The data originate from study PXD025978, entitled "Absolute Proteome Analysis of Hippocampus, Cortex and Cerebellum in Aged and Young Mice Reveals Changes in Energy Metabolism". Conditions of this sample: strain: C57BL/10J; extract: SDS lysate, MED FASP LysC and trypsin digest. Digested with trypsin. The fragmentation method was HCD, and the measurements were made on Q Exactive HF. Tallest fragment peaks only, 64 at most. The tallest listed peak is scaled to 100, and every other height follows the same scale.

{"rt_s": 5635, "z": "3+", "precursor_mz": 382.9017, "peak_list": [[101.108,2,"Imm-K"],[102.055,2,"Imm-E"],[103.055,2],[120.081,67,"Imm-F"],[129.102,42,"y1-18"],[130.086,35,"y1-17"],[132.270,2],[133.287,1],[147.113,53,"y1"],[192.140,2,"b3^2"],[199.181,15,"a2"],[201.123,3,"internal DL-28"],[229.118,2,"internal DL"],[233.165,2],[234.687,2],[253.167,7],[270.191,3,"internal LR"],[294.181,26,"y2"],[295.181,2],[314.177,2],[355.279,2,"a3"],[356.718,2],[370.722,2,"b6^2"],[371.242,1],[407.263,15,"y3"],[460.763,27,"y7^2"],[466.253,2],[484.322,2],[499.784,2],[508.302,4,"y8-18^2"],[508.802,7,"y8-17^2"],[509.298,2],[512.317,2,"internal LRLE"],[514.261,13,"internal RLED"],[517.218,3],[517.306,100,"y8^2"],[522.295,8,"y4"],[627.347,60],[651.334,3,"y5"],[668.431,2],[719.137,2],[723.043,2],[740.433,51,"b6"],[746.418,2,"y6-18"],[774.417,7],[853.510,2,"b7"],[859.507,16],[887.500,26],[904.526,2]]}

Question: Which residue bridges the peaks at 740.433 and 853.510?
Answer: The gap comes to 113.077. The residue that fits is leucine or isoleucine (L/I), residue mass 113.084.

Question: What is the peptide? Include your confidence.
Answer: LLRLEDLFK - 99%

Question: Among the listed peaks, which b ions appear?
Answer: b3, b6 and b7.

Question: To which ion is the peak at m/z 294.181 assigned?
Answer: The ion observed at m/z 294.181 is y2. It represents the last 2 residues (FK), charge 1+.